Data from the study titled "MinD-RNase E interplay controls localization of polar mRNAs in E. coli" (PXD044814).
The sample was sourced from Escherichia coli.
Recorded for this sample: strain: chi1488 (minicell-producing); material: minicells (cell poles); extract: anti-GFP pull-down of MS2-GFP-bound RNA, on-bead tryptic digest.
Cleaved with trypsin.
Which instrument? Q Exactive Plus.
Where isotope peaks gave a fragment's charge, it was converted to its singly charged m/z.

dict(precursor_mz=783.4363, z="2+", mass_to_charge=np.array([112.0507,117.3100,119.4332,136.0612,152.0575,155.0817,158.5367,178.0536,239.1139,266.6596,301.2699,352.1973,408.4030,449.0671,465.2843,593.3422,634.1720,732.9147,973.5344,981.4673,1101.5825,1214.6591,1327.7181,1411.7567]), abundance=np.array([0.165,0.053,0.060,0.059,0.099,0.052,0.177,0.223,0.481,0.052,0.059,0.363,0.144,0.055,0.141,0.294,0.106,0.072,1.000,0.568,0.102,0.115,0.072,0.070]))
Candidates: {"THLLQPGGLNTTSVK": "strong"}
Modified residues: none | Formula: C68H116N20O22 | Theoretical neutral mass: 1564.8573 Da | Error: +0.5 ppm | Backbone bonds with an ion: 5 of 14 | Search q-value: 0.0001 | Order taken from the database: P6-K15
Assignments:
* 973.5344 = y10
* 239.1139 = b2
* 352.1973 = b3
* 593.3422 = b5
* 465.2843 = b4
* 1214.6591 = y12
* 1101.5825 = y11
* 732.9147 = y14 2+
* 155.0817 = int PG